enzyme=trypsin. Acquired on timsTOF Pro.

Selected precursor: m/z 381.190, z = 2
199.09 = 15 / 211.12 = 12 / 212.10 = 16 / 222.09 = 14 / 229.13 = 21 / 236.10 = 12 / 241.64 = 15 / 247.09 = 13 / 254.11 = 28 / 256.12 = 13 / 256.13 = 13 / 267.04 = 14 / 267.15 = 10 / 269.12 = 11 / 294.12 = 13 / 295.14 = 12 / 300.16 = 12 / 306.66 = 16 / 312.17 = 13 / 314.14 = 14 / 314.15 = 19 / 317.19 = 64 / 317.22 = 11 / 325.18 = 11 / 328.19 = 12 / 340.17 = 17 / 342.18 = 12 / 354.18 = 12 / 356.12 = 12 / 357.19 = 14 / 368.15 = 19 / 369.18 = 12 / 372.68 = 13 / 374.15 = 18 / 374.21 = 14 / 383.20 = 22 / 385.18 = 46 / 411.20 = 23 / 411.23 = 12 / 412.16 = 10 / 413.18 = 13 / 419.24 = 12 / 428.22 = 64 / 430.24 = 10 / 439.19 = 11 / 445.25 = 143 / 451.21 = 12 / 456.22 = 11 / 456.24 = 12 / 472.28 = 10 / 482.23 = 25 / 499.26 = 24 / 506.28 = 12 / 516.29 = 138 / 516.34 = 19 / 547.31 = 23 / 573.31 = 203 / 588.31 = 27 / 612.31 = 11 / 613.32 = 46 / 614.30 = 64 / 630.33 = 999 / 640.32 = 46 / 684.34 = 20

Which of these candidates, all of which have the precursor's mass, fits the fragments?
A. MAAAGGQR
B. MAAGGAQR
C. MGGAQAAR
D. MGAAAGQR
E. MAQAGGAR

C fits best.

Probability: 0.99
Marked peaks: 229.13 is y2-NH3, 300.16 is y3-NH3, 317.19 is y3, 342.18 is internal AQAA, 372.68 is p-NH3²⁺, 428.22 is y4-NH3, 445.25 is y4, 499.26 is y5-NH3, 516.29 is y5, 573.31 is y6, 630.33 is y7